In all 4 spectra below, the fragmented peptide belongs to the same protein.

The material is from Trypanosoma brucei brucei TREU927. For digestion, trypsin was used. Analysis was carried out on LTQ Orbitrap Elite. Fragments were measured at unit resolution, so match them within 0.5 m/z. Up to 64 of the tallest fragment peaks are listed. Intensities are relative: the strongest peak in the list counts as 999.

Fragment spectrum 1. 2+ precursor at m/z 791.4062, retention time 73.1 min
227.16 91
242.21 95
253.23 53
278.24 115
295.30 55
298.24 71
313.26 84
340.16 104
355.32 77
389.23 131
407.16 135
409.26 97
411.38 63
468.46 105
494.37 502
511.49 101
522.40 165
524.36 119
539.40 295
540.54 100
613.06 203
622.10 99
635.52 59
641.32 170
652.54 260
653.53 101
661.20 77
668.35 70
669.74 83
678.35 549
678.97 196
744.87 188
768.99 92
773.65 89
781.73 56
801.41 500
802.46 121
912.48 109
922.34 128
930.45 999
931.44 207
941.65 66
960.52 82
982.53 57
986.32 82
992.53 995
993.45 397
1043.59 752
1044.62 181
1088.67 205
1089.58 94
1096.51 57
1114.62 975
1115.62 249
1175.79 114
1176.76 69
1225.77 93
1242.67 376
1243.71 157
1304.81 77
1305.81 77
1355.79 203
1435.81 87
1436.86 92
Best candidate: LLLQALEC(+57.02)FSEMK
Match probability: 0.99
Matched peaks: b2 227.16; y2 278.24; y3-H2O 389.23; y3 407.16; b4 468.46; y4 494.37; a5 511.49; b5-NH3 522.40; b5 539.40; b5 13C 540.54; y10-H2O++ 613.06; y10++ 622.10; b6-NH3 635.52; y5 641.32; b6 652.54; b6 13C 653.53; y11++ 678.35; b7 781.73; y6 801.41; y6 13C 802.46; y7-H2O 912.48; y7 930.45; y7 13C 931.44; b8 941.65; y8 1043.59; y8 13C 1044.62; b9 1088.67; b9 13C 1089.58; y9-H2O 1096.51; y9 1114.62; y9 13C 1115.62; b10 1175.79; b10 13C 1176.76; y10 1242.67; y10 13C 1243.71; b11 1304.81; b11 13C 1305.81; y11 1355.79; b12 1435.81; b12 13C 1436.86

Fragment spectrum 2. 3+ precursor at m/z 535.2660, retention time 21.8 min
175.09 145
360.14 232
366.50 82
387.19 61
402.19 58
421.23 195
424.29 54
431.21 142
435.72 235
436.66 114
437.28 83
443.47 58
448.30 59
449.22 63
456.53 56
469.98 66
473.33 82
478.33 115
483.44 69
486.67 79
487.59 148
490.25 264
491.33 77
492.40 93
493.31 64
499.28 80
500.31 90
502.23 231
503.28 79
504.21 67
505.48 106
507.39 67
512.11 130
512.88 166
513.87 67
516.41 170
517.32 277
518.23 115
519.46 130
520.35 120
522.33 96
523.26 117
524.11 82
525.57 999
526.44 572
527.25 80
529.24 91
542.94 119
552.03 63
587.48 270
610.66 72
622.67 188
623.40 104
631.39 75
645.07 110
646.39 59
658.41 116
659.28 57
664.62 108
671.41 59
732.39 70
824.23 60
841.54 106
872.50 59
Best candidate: RDEMIQVTEAAANR
Match probability: 0.99
Matched peaks: y1 175.09; y3 360.14; y7++ 366.50; b6++ 387.19; y4 431.21; b8-H2O++ 478.33; y5 502.23; y5 13C 503.28; p-H2O+++ 529.24; b9-H2O++ 542.94; b10++ 587.48; b11++ 622.67; y6 631.39; b12++ 658.41; y7 732.39; b7 872.50

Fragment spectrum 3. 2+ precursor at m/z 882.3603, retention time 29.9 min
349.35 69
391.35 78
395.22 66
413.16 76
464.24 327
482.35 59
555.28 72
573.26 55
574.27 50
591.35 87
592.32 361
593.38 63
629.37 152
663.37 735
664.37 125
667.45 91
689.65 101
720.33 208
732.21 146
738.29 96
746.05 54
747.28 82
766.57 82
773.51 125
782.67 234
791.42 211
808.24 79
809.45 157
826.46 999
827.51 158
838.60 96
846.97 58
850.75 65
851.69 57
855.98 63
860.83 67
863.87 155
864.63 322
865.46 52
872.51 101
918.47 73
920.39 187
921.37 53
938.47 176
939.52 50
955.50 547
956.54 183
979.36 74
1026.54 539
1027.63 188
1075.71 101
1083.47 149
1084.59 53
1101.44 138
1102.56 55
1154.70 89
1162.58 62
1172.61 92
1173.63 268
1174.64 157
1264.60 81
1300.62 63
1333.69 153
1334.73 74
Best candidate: EATEC(+57.02)FAEYAQDSSR
Match probability: 0.99
Matched peaks: y3 349.35; b4-H2O 413.16; y4 464.24; b5-H2O 573.26; b5 591.35; y5 592.32; y5 13C 593.38; y6 663.37; y6 13C 664.37; y11++ 667.45; b6-H2O 720.33; y12++ 732.21; b6 738.29; y13-H2O++ 773.51; y13++ 782.67; b7-H2O 791.42; b7 or y7-NH3 809.45; y7 826.46; y7 13C 827.51; b8-H2O 920.39; b8-H2O 13C 921.37; b8 938.47; b8 13C 939.52; y8 955.50; y8 13C 956.54; y9 1026.54; y9 13C 1027.63; b9-H2O 1083.47; b9-H2O 13C 1084.59; b9 1101.44; b9 13C 1102.56; b10 1172.61; y10 1173.63; y10 13C 1174.64; b11 1300.62; y11 1333.69; y11 13C 1334.73

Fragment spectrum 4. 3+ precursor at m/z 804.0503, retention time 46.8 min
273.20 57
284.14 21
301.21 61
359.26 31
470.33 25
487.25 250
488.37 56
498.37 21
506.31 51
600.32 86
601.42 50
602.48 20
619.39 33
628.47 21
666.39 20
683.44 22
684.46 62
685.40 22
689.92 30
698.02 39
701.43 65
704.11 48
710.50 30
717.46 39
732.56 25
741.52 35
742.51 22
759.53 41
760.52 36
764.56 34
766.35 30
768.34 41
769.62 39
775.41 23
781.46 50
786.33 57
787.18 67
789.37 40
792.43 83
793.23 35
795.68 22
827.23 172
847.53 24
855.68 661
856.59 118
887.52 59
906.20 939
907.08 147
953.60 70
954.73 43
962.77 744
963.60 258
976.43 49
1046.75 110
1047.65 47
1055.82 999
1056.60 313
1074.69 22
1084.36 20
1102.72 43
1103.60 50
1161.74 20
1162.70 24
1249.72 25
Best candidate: NWWLTGGNNYELVHEVGHER
Match probability: 0.99
Matched peaks: a2 273.20; b2-NH3 284.14; b2 301.21; b3 487.25; b3 13C 488.37; y4 498.37; b4 600.32; b5-H2O 683.44; b5 701.43; y14++ 827.23; y15++ 855.68; y16++ 906.20; y17++ 962.77; y18-H2O++ 1046.75; y18++ 1055.82

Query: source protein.
Uncharacterized protein (Tb10.6k15.1310, Q38A63).

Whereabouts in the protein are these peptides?
NWWLTGGNNYELVHEVGHER (59-78), EATECFAEYAQDSSR (79-93), LLLQALECFSEMK (137-149), RDEMIQVTEAAANR (209-222).

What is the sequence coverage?
Coverage 19% (62/318 residues).